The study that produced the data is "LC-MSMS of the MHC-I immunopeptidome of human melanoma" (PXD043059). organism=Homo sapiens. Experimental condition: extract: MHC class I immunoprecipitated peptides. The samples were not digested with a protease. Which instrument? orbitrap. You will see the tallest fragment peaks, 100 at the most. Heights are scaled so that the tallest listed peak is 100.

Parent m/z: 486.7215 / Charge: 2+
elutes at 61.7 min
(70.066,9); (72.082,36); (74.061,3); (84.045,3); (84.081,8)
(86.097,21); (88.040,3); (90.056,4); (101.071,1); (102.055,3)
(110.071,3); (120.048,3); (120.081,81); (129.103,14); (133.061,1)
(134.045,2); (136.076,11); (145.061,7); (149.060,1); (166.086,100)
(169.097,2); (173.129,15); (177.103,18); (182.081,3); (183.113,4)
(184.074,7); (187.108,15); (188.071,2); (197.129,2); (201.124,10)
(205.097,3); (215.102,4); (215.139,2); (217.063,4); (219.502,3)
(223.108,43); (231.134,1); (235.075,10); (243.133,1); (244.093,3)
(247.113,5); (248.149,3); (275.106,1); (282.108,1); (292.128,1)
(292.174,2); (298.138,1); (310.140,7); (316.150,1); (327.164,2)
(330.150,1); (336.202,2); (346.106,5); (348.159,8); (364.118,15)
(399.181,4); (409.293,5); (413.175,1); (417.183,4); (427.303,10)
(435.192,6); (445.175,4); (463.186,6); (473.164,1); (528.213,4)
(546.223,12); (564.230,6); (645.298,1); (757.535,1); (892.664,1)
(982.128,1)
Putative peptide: TVM(+15.99)SEVSGF
Confidence: 99%
Chemical formula: C41H65N9O16S
Calculated monoisotopic mass: 971.4270 Da
Matched intensity: 71%
Bond coverage: 7 of 8
Protein match: Bystin (BYSL, Q13895)
Position in protein: 164-172
Taxon: Homo sapiens
Measured neutral mass: 971.428 Da
Residues whose order the peaks leave open: T1-V2
Matched peaks: Imm-V at 72.08, a1 at 74.06, Imm-E-18 at 84.05, Imm-E at 102.06, Imm-F at 120.08, int SG at 145.06, y1 at 166.09, int VS-18 at 169.10, a2 at 173.13, b2-18 at 183.11, int VS at 187.11, b2 at 201.12, y2-18 at 205.10, int M(+15.99)S-18 at 217.06, y2 at 223.11, int M(+15.99)S at 235.08, int VM(+15.99) at 247.11, y3-18 at 292.13, int SEV-18 at 298.14, y3 at 310.14, int SEV at 316.15, b3-18 at 330.15, int M(+15.99)SE-18 at 346.11, b3 at 348.16, int M(+15.99)SE at 364.12, b4-18 at 417.18, b4 at 435.19, int VM(+15.99)SE at 463.19, b5-18 at 546.22, b5 at 564.23, b6-18 at 645.30